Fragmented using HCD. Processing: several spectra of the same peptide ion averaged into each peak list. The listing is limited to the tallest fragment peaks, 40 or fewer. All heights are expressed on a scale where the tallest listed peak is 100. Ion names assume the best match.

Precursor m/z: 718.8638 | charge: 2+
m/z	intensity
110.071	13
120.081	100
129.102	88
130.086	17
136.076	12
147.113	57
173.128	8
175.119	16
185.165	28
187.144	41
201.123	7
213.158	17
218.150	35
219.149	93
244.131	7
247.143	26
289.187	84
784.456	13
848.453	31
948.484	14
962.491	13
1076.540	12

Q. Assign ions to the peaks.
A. 147.11: y1 +K; 218.15: y2 +A; 289.19: y3 +A; 848.45: y8; 962.49: y9 +N; 1076.54: y10 +N; 247.14: b2 +VF; 129.10: y1-H2O; 130.09: y1-NH3; 201.12: y2-NH3; 784.46: y8-CH4SO; 219.15: a2; 120.08: imm. F

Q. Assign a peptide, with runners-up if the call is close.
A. VFNNNGEM[+15.9949]LIAAK, 99%

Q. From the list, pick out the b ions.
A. b2.

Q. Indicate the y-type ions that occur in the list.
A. y1, y2, y3, y8, y9 and y10.

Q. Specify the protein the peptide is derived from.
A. Probable dimethyl sulfoxide reductase chain YnfF (ynfF, P77783), residues 735 to 747.